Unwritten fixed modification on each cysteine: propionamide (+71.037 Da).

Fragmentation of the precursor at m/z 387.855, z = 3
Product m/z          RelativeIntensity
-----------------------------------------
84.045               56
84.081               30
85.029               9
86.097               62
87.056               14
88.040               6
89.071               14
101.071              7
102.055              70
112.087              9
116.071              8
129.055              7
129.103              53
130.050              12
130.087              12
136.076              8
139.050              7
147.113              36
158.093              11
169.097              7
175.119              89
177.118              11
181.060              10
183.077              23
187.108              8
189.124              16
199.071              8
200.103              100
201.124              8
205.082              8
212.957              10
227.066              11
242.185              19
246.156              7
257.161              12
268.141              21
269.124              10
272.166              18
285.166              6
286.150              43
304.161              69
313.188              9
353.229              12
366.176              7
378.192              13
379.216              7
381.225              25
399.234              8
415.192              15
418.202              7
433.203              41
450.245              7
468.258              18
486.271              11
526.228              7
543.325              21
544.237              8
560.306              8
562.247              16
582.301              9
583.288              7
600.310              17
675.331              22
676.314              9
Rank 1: ERISNEEER 0.99
Molecular formula: C45H76N16O20
Theoretical neutral mass: 1160.5422 Da
Matched intensity: 51%
Cleavages seen: 7 of 8
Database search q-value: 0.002
Protein's organism: Bos taurus
Measured neutral mass: 1160.543 Da
Order not shown by the fragments: E1-R2
Identified fragments:
imm E-H2O: 84.05
imm L/I: 86.10
imm N: 87.06
a1: 102.06
imm R-NH3: 112.09
y1-NH3: 158.09
y1: 175.12
internal-IS: 201.12
b2-H2O: 268.14
b2-NH3: 269.12
b2: 286.15
y2: 304.16
b3-H2O: 381.23
b3: 399.23
y3-H2O: 415.19
y3: 433.20
b4-H2O: 468.26
b4: 486.27
y4-H2O: 544.24
y4: 562.25
b5-H2O: 582.30
b5-NH3: 583.29
b5: 600.31

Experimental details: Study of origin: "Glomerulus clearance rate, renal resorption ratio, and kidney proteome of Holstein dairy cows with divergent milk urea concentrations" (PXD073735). The sample was taken from Bos taurus. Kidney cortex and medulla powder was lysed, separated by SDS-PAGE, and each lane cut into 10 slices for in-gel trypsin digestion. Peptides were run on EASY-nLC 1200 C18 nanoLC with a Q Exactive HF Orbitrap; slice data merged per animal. Sample conditions: strain: German Holstein; material: kidney cortex and medulla; medium: total mixed ration, 15% crude protein. Proteins were digested with trypsin. Spectra from Q Exactive HF.